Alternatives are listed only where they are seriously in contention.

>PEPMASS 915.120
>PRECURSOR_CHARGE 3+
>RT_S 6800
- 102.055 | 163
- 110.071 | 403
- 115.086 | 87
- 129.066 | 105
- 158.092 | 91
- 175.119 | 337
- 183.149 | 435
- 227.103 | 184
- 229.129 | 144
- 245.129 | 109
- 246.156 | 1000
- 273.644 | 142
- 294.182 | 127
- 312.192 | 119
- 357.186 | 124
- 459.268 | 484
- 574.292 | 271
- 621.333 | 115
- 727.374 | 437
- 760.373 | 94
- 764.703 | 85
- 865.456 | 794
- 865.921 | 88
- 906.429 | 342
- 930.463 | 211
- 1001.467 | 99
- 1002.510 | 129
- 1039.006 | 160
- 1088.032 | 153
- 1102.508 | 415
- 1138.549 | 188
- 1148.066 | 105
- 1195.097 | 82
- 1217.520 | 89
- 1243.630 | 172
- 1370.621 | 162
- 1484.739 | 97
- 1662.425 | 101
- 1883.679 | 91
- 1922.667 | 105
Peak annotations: E immonium at 102.055, H immonium at 110.071, b2 at 129.066, y1-NH3 at 158.092, y1 at 175.119, internal EP at 227.103, y2-NH3 at 229.129, internal PF at 245.129, y2 at 246.156, internal PLT-H2O at 294.182, internal PLT at 312.192, y5 at 621.333, y7 at 865.456, y15^2 at 930.463, y8 at 1002.510, y18^2 at 1088.032, y19^2 at 1138.549, y20^2 at 1195.097, y21^2 at 1243.630
ID: AGEPLTVTDEGREWTVHPFLFDAR (confidence 0.90)
PTMs: none
Chemical formula: C124H183N33O38
Calculated mass: 2742.3402 Da
Protein match: NUDIX domain-containing protein (JK351_12485, A0A8T5C3S2)
Order not shown by the fragments: A1-G2, V7-D9, E10-V16, P18-F19, L20-D22

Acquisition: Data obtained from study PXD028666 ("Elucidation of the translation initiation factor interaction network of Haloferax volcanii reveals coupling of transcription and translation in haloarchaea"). The specimen is from Haloferax volcanii. Nickel-chelating Sepharose affinity eluates dialyzed, trypsin digested, C18 desalted; nanoLC on 50 cm C18 column, Orbitrap Velos Pro, data-dependent CID or HCD MS/MS; Proteome Discoverer SEQUEST search. Sample details: material: cytoplasmic extract, nickel affinity eluate; extract: His6-tag co-affinity isolation, tryptic digest. Proteins were digested with trypsin. Run on LTQ Orbitrap Velos, fragmented with HCD.